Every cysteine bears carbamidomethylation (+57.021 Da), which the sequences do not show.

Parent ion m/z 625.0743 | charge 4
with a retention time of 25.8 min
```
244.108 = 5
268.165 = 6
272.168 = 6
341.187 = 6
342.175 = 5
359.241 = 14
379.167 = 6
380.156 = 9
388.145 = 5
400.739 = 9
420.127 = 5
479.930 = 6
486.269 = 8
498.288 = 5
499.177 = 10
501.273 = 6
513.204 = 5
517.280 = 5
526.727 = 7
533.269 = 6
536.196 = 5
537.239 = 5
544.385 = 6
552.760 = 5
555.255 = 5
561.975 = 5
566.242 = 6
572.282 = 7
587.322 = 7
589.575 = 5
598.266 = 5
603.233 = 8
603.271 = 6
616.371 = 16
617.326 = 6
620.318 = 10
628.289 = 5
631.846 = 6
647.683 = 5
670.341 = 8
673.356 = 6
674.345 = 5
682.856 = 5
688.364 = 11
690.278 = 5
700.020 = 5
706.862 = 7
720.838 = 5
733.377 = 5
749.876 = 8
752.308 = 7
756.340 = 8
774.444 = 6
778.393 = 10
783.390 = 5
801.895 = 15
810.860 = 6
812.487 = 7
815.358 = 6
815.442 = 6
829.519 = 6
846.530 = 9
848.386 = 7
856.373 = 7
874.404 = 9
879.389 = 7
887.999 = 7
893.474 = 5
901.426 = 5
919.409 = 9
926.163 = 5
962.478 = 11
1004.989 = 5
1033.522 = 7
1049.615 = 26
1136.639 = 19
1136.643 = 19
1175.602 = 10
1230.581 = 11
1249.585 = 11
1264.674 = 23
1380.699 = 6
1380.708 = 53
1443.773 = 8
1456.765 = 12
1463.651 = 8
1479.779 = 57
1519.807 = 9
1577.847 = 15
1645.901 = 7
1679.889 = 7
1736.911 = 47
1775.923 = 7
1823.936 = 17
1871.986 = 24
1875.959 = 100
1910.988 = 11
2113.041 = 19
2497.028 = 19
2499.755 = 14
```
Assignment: VITASDSSGTVVDESGFTKEKLAR
ID confidence: 0.90
PTMs: none
Calculated monoisotopic mass: 2496.2708 Da
Precursor mass error: -1.1 ppm
Explained intensity: 28%
Bond coverage: 11 of 23
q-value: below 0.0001
Source protein: NADP-specific glutamate dehydrogenase (gdhA, P00370)
Position in protein: 258-281
Species: Escherichia coli
Order taken from the database: V1-A4, S5-D6, T10-V11, D13-E14, G16-K19, E20-K21, L22-R24
Peak annotations:
359.241 → y3
616.371 → y5
1049.615 → y9
1136.643 → y10
1380.708 → y12
1479.779 → y13
1679.889 → y15
1736.911 → y16
1823.936 → y17
1910.988 → y18
2113.041 → y20
674.345 → b7
1004.989 → y19-17(2+)
901.426 → b10-18

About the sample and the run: The study's record names Saccharomyces cerevisiae and Escherichia coli str. K-12 substr. W3110. Conditions of this sample: extract: newly synthesised protein eluate (amino acid-blocked streptavidin beads). Cleavage enzyme: trypsin. The instrument in this experiment was Bruker Daltonics timsTOF series.